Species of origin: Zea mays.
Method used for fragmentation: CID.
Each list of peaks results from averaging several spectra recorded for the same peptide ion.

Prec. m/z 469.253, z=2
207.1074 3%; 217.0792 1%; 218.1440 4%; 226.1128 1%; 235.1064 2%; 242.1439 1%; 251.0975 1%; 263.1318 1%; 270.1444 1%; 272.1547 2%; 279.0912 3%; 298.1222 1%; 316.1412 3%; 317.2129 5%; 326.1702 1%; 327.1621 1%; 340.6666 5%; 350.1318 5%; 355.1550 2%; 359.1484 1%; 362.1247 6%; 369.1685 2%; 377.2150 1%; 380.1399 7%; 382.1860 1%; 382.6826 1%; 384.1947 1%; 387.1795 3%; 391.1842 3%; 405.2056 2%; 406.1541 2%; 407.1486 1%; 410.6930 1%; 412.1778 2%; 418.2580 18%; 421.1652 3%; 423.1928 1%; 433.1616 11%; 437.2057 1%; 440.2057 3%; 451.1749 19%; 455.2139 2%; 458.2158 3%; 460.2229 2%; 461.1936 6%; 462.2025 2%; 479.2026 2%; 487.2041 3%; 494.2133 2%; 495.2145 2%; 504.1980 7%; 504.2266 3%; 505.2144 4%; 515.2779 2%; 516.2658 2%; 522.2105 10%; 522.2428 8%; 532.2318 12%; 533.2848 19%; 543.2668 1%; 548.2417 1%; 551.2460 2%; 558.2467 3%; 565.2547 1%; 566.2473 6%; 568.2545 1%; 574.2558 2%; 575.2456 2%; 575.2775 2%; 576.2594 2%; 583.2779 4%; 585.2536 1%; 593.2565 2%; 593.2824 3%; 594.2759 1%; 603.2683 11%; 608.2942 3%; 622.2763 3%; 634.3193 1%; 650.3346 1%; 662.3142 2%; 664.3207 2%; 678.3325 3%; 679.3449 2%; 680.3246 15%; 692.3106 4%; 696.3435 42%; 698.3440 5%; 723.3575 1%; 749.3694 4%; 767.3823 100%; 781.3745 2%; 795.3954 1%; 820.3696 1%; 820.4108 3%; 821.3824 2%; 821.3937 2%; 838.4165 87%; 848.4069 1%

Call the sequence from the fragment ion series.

The precursor at m/z 469.253, charge 2+, has a neutral mass of 936.491 Da.

y series, C-terminal residue first, counted from water plus a proton (19.018):
y2 218.1440: +199.1262 = a gap that may be A + K (this step gives no order)
y3 317.2129: +99.0689 = V
y4 418.2580: +101.0451 = T
y5 533.2848: +115.0268 = D
y6 696.3435: +163.0587 = Y
y7 767.3823: +71.0388 = A
y8 838.4165: +71.0342 = A
Difference between MH+ and the last y ion: 99.08 = V

b ions read from the N-terminal end; the starting point is a proton (1.007):
b? 242.1439: +241.1366 = a gap that may be L/I + Q (this step gives no order)
b? 405.2056: +163.0617 = Y

Reading, N- to C-terminus: VAAYDTV{199.1262} (unresolved stretches are given as masses).

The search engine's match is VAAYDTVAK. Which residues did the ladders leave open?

199.1262: AK, 199.132 by calculation
Total: 936.492 Da calculated, 936.491 Da from the precursor.

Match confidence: 99%
Explained peaks: {"y2+": 218.1440, "y3+": 317.2129, "y4+": 418.2580, "y5+": 533.2848, "y6+": 696.3435, "y7+": 767.3823, "y7++": 384.1947, "y8+": 838.4165, "b3+": 242.1439, "b4+": 405.2056, "y5-H2O+": 515.2779, "y6-H2O+": 678.3325, "y7-H2O+": 749.3694, "y8-H2O+": 820.4108, "y8-NH3+": 821.3937, "b6-H2O+": 603.2683, "a4+": 377.2150, "int AY-CO": 207.1074, "int DT": 217.0792, "int AY": 235.1064, "int YD-CO": 251.0975, "int TVA": 272.1547, "int YD": 279.0912, "int DTV": 316.1412, "int AYD": 350.1318, "int YDT-H2O": 362.1247, "int YDT": 380.1399, "int DTVA": 387.1795, "int AAYD": 421.1652, "int AYDT": 451.1749, "int YDTV": 479.2026, "y6-H2O+ isotope": 679.3449}